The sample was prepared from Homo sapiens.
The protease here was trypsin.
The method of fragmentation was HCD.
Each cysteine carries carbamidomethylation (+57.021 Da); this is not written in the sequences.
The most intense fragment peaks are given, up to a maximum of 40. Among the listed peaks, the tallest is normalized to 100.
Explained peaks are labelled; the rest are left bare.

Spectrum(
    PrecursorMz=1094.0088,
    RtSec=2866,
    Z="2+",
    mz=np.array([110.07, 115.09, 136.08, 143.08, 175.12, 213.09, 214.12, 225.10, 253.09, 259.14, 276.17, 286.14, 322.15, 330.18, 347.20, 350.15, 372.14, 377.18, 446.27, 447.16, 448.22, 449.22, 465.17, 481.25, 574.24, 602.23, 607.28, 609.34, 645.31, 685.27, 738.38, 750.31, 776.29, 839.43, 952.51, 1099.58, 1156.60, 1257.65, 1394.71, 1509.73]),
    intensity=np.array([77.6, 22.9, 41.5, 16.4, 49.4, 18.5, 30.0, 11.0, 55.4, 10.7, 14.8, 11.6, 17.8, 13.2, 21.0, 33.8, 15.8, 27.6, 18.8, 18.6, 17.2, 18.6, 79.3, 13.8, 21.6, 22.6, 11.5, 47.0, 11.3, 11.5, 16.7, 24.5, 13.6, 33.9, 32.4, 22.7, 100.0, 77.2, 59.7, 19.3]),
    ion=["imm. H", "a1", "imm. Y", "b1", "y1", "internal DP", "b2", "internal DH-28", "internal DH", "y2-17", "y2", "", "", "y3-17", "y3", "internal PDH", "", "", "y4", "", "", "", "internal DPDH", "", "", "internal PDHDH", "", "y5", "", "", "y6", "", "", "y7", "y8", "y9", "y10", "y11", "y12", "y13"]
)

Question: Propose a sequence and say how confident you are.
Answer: [Carbamyl]-VADPDHDHTGFLTEYVATR
Confidence in the match: fairly high
Runners-up: -

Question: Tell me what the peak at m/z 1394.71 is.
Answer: Ion: y12. m/z: 1394.71. Corresponds to the last 12 residues (HTGFLTEYVATR), charge 1+.

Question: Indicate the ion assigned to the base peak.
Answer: m/z 1156.60 is assigned as y10, that is, the last 10 residues (GFLTEYVATR), charge 1+.